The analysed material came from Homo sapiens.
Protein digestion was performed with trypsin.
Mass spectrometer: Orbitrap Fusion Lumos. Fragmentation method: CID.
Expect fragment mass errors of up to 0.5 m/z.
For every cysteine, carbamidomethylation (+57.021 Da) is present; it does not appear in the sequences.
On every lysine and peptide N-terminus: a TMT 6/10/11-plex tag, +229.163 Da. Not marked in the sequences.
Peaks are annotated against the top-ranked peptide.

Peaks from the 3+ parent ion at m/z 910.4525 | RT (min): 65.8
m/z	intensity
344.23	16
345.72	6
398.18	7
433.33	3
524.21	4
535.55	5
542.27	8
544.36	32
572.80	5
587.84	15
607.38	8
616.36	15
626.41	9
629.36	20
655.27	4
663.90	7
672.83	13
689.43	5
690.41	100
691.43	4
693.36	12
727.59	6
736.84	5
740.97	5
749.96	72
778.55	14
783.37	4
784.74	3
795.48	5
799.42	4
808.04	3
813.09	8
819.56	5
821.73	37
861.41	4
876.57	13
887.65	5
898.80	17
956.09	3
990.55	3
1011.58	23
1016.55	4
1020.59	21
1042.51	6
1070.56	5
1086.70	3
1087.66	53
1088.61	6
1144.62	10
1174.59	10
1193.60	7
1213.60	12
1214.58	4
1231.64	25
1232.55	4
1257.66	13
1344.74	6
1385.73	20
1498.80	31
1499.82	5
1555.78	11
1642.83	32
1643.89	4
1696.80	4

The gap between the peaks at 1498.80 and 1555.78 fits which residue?
The step is 56.98; glycine (G) has residue mass 57.02 and matches it.

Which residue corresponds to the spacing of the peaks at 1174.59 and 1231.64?
The step is 57.05; glycine (G) has residue mass 57.02 and matches it.

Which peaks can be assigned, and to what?
y4 (690.41), b11 2+ (749.96), y8 (1087.66), b13 2+ (821.73), y8 2+ (544.36), b13 (1642.83), b11 (1498.80), y10 (1231.64), b17-H2O 2+ (1011.58), b17 2+ (1020.59), b9 2+ (629.36), b10 (1385.73), b1 (344.23), y10 2+ (616.36), y9 2+ (587.84), b12 2+ (778.55), b9 (1257.66), y6 (876.57), y11 2+ (672.83), b10 2+ (693.36), y10-H2O (1213.60), b12 (1555.78), b8 (1144.62), y9 (1174.59), b4 (626.41), y10-H2O 2+ (607.38), b13-H2O 2+ (813.09), y20 2+ (1193.60), y11-H2O 2+ (663.90), y8 isotope (1088.61), y4 2+ (345.72), y11 (1344.74), b11 isotope (1499.82), y5 (819.56), y8-NH3 (1070.56), y12 2+ (736.84), b11-H2O 2+ (740.97), b13 isotope (1643.89), y4 isotope (691.43), y10 isotope (1232.55), b7 (1016.55), b16 2+ (956.09), y7 (990.55), y2 (433.33)

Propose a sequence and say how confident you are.
NPGQTCEQLQLGSPNGEPCGK [secure]

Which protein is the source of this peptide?
Integrin alpha-4 (ITGA4, P13612), residues 96 to 116.

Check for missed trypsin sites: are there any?
There are none.

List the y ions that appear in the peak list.
y2, y4, y5, y6, y7, y8, y9, y10, y11, y12 and y20.

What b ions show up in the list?
b1, b4, b7, b8, b9, b10, b11, b12, b13, b16 and b17.